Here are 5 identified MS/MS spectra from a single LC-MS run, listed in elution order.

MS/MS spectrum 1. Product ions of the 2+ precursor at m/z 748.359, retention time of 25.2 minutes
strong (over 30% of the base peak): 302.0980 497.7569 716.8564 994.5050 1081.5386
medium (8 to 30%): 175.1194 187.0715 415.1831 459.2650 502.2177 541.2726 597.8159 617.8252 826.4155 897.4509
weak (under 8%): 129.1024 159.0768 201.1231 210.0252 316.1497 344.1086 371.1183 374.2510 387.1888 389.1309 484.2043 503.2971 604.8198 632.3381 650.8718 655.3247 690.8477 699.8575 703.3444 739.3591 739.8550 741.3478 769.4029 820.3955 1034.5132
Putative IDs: {"DADLSPAGHEEAKR": "very high"}
Calculated mass: 1494.7063 Da
Bonds covered: 12 of 13
Residues whose order the peaks leave open: A12-K13
Fragment assignments: 994.51: y9, 497.76: y9++, 302.10: b3, 1081.54: y10, 541.27: y10++, 415.18: b4, 597.82: y11++, 175.12: y1, 826.42: y7, 187.07: b2, 502.22: b5, 897.45: y8, 739.86: precursor-NH3++, 739.36: precursor-H2O++, 769.40: y6, 655.32: y12++, 387.19: a4, 690.85: y13++, 201.12: internal-LS, 632.34: y5, 159.08: a2, 484.20: b5-H2O, 374.25: y3, 316.15: internal-DLS, 503.30: y4

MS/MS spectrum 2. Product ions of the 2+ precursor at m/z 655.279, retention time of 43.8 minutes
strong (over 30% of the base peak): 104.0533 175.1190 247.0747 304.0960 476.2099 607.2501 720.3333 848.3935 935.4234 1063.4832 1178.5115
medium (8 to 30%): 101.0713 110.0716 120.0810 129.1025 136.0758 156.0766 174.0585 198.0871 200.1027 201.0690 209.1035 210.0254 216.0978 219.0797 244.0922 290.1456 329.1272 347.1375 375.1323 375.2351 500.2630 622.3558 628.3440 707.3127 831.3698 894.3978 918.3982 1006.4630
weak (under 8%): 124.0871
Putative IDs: {"MDGASQLMGEN(deam)R": "very high"}
Calculated mass: 1308.5438 Da
Bonds covered: 10 of 11
Residues whose order the peaks leave open: G9-E10
Fragment assignments: 935.42: y8, 607.25: y5, 720.33: y6, 304.10: b3, 476.21: y4, 104.05: immonium M, 1063.48: y10, 175.12: y1, 247.07: b2, 848.39: y7, 1178.51: y11, 290.15: y2, 216.10: internal-SQ, 219.08: a2, 347.14: a4, 1006.46: y9, 244.09: internal-DGA, 831.37: y7-NH3, 375.13: b4, 198.09: internal-SQ-H2O, 918.40: y8-NH3, 101.07: immonium Q

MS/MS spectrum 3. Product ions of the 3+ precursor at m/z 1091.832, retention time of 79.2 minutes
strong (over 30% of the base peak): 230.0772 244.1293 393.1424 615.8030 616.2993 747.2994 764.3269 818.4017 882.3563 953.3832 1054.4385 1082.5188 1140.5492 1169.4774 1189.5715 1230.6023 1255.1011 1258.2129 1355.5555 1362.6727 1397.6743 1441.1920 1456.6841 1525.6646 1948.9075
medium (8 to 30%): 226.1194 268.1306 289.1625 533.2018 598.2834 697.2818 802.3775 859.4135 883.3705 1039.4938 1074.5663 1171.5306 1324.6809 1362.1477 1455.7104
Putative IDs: {"DNYSANVMVDSKPVNLGLWDTAGQEDYDR with an M+1 precursor": "high"}
Calculated mass: 3271.4728 Da
Bonds covered: 13 of 28
Residues whose order the peaks leave open: D1-N2, S4-V7, V9-D10, S11-K12, P13-L16, G17-L18, G23-Q24, E25-R29
Fragment assignments: 1169.48: y10, 1355.56: y11, 1948.91: y17, 882.36: y7, 230.08: b2, 1054.44: y9, 1255.10: y22++, 1525.66: y13, 953.38: y8, 1082.52: y19++, 764.33: b7, 1189.57: y21++, 747.30: b7-NH3, 393.14: b3, 533.20: b5-H2O, 697.28: y5

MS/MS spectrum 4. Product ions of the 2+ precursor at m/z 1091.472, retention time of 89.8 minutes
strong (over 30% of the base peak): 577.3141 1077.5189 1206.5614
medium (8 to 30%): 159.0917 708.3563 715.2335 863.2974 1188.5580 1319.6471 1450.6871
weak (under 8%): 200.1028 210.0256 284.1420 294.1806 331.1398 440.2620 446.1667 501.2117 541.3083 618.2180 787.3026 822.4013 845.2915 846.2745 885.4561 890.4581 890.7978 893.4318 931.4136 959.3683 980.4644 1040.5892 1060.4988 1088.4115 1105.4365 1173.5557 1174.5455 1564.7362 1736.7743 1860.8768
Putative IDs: {"SGWN(deam)GDNMLEPSANMPWFK": "very high"}
Calculated mass: 2180.9296 Da
Bonds covered: 13 of 18
Residues whose order the peaks leave open: S1-W3, G5-D6, P16-W17, F18-K19
Fragment assignments: 1077.52: y9, 577.31: y4, 1206.56: y10, 1319.65: y11, 159.09: immonium W, 715.23: b7-NH3, 1188.56: y10-H2O, 708.36: y5, 863.30: b8, 1450.69: y12, 294.18: y2, 822.40: y6, 284.14: internal-PW, 1060.50: y9-NH3, 1564.74: y13, 1736.77: y15, 846.27: b8-NH3, 501.21: internal-PSANM, 980.46: y8, 1105.44: b10, 893.43: y7, 446.17: b4, 845.29: b8-H2O, 618.22: b6, 959.37: b9-NH3, 331.14: b3, 1088.41: b10-NH3

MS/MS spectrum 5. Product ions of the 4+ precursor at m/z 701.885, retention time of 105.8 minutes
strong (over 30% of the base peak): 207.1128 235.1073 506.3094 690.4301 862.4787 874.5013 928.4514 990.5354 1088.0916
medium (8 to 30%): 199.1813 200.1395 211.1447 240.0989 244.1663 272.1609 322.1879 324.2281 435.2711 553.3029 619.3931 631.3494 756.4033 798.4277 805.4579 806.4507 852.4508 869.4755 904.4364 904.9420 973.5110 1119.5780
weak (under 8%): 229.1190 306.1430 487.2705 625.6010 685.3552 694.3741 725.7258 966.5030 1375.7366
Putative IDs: {"NKVNTFSALANIDLALEQGDALALFR": "high"}
Calculated mass: 2803.4868 Da
Bonds covered: 9 of 25
Residues whose order the peaks leave open: N1-L16, F25-R26
Fragment assignments: 862.48: y8, 990.54: y9, 506.31: y4, 690.43: y6, 1119.58: y10, 805.46: y7, 619.39: y5, 272.16: internal-SAL, 322.19: y2, 973.51: y9-NH3, 435.27: y3, 306.14: internal-FSA

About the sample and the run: The sample is from Homo sapiens. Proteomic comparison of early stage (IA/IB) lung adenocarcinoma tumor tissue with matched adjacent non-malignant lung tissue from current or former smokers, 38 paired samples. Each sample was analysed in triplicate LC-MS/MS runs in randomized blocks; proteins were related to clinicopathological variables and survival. Sample conditions: material: lung tissue; clinical group: adjacent non-malignant lung tissue; method: nanoLC-MS/MS, Q Exactive Plus, data-dependent, label-free. Fragmented using HCD.